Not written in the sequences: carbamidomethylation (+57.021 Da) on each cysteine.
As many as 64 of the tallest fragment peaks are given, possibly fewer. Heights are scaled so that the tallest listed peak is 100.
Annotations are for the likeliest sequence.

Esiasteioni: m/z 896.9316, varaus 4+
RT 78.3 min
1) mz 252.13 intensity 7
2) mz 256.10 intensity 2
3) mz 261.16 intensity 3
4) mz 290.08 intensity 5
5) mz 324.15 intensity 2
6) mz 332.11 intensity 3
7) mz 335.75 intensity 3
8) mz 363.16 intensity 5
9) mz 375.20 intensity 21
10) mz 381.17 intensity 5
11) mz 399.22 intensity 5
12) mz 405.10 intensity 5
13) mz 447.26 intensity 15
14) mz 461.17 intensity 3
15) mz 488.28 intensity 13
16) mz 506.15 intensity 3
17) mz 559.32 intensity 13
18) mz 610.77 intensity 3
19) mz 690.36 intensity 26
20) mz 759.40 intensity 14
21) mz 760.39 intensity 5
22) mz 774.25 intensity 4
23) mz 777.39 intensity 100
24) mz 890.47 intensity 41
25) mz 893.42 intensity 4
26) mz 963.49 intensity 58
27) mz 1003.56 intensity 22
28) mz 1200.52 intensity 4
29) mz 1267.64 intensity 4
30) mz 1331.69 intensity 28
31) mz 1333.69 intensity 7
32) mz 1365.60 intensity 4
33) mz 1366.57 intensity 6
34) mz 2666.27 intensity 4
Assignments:
y(2) +NK: 261.16
y(3) +N: 375.20
y(4) +L: 488.28
y(5) +A: 559.32
y(7) +AE: 759.40
y(9) +GF: 963.49
y(13): 1331.69
internal DES: 332.11
internal SFQ: 363.16
internal LAVD: 399.22
internal CED: 405.10
internal TCED: 506.15
Sequence: KPVNSWTCEDFLAVDESFQPTAVGFAEALNNK
Estimated confidence: 60%
Lower-ranked matches: something unlisted 40%

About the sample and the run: Proteomics-type runs of Bacillus samples. Experimental condition: organism: Bacillus sp. Proteolytic enzyme: trypsin.